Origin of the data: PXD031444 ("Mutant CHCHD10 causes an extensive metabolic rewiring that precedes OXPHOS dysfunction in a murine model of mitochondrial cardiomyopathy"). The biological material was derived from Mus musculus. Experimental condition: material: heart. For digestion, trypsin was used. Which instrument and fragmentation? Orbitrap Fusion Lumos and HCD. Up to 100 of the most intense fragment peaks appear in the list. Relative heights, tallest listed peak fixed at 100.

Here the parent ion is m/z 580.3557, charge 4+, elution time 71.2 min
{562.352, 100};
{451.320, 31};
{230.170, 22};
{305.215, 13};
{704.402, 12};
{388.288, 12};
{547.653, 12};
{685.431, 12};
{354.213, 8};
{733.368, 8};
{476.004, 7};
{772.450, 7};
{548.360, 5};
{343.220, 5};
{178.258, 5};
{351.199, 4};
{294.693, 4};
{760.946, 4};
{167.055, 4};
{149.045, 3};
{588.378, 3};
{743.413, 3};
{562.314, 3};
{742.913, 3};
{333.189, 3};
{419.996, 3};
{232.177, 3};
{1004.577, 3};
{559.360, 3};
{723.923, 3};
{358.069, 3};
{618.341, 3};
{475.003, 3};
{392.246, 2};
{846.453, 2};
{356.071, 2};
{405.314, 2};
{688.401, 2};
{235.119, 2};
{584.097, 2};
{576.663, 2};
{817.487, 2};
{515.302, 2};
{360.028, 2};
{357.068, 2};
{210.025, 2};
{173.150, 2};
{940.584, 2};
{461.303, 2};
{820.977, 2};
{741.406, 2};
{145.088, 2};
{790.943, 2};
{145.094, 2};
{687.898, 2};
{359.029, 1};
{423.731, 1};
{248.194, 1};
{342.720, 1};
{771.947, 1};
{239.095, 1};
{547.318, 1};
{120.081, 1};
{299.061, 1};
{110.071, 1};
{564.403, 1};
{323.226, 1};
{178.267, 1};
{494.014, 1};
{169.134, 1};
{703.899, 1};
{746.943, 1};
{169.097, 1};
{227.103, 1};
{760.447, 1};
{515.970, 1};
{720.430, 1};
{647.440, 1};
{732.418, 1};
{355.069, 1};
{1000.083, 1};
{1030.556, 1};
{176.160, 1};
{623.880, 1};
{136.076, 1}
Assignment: [TMTpro]-SPEDLEK[TMTpro]LLPHK[TMTpro] - very high, 99%
Mods: a TMTpro tag on the N-terminus, a TMTpro tag on K7 and a TMTpro tag on K12
Molecular formula: C87[13C]21H179N19[15N]6O29
Calculated mass: 2317.3827 Da
Intensity explained: 26%
Peak annotations: 110.071: immonium H | 294.693: y2++ | 305.215: whole tag | 343.220: y3++ | 392.246: b1+ | 451.320: y1+ | 461.303: a2+ | 588.378: y2+ | 618.341: b3+ | 685.431: y3+ | 704.402: b7++ | 733.368: b4+ | 760.946: b8++ | 817.487: b9++ | 846.453: b5+